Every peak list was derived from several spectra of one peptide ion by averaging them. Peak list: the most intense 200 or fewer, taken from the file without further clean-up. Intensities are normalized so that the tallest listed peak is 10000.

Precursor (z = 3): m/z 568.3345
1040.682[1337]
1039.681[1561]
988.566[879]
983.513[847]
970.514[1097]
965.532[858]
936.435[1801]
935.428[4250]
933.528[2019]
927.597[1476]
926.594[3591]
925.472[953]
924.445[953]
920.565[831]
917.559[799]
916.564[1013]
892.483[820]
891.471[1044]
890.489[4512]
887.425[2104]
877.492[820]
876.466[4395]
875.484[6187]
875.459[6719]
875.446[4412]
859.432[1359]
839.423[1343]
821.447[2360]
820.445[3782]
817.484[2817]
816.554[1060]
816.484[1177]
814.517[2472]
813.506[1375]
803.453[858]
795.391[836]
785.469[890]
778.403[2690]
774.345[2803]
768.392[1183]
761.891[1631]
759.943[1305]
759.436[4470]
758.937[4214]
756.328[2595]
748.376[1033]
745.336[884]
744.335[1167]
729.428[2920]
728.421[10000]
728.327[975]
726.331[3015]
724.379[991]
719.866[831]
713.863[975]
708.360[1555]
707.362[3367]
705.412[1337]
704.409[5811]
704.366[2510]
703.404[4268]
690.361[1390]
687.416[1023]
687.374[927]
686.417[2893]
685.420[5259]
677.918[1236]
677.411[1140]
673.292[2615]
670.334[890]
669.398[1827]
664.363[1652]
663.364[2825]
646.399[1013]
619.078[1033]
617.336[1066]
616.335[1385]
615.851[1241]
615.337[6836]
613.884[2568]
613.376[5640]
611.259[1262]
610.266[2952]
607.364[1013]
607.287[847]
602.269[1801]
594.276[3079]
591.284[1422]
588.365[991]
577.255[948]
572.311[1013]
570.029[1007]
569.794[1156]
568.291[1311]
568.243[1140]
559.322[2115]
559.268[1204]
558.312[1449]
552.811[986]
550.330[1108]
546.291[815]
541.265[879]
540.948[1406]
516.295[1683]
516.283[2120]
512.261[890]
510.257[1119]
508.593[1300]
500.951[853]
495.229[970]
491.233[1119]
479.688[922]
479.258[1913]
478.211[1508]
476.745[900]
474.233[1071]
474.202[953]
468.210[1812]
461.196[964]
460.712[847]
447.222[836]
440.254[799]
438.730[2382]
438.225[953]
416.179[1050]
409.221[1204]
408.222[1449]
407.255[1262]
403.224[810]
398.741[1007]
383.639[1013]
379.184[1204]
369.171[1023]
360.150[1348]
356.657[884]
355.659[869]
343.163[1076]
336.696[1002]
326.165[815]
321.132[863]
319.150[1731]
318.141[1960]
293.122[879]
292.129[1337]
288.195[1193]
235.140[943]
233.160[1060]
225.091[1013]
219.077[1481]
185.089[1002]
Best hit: SVYQWIIKPQSIIK [near certain]
Calculated mass: 1701.9818 Da
Share of listed intensity explained: 18%
Cleavages seen: 8 of 13
Fragment annotation:
| m/z | ion |
|---|---|
| 613.376 | y(10)^2+ |
| 685.420 | y(6) |
| 890.489 | b(7) |
| 759.436 | y(12)^2+ 13C |
| 758.937 | y(12)^2+ |
| 926.594 | y(8) |
| 686.417 | y(6) 13C |
| 613.884 | y(10)^2+ 13C |
| 1039.681 | y(9) |
| 927.597 | y(8) 13C |
| 558.312 | b(9)^2+ |
| 813.506 | y(7) |
| 1040.682 | y(9) 13C |
| 759.943 | y(12)^2+ 13C2 |
| 407.255 | y(7)^2+ |
| 677.918 | y(11)^2+ 13C |
| 677.411 | y(11)^2+ |
| 687.416 | y(6) 13C2 |
| 398.741 | y(7)-NH3^2+ |
| 588.365 | y(5) |
| 461.196 | b(4)-NH3 |

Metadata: Origin (species): Zea mays. Fragmentation technique: CID.